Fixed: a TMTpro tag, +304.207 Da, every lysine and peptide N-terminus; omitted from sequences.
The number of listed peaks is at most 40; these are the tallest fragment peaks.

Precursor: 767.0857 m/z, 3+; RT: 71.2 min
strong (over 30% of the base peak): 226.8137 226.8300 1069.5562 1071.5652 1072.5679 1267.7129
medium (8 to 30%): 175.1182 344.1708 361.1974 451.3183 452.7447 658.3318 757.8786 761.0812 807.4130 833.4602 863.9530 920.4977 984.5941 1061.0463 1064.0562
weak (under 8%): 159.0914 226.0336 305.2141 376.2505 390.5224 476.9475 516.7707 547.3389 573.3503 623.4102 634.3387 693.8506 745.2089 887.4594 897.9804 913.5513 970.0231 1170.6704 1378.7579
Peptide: AEENRQPGEAQVLLVWR - 99%
Calculated mass: 2298.2405 Da; Precursor error: -2.3 ppm; Explained intensity: 42%; Bond coverage: 14 of 16; Measured neutral mass: 2298.235 Da; Order not shown by the fragments: N4-R5, G8-E9
Explained peaks: 175.1182 is y(1) +R, 361.1974 is y(2) +W, 573.3503 is y(4) +LV, 913.5513 is y(7) +QVL, 984.5941 is y(8) +A, 1170.6704 is y(10) +GE, 1267.7129 is y(11) +P, 833.4602 is y(14)++ +NRQ, 897.9804 is y(15)++ +E, 376.2505 is b(1) +A, 634.3387 is b(3) +EE, 452.7447 is b(5)++ +NR, 516.7707 is b(6)++ +Q, 658.3318 is b(9)++ +PGE, 693.8506 is b(10)++ +A, 757.8786 is b(11)++ +Q, 807.4130 is b(12)++ +V, 863.9530 is b(13)++ +L, 920.4977 is b(14)++ +L, 970.0231 is b(15)++ +V, 344.1708 is y(2)-NH3, 1378.7579 is y(12)-NH3, 887.4594 is b(5)-NH3, 761.0812 is precursor-H2O+++, 159.0914 is W immonium, 305.2141 is tag ion

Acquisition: Protein digestion was performed with trypsin. Which instrument? Orbitrap Fusion Lumos.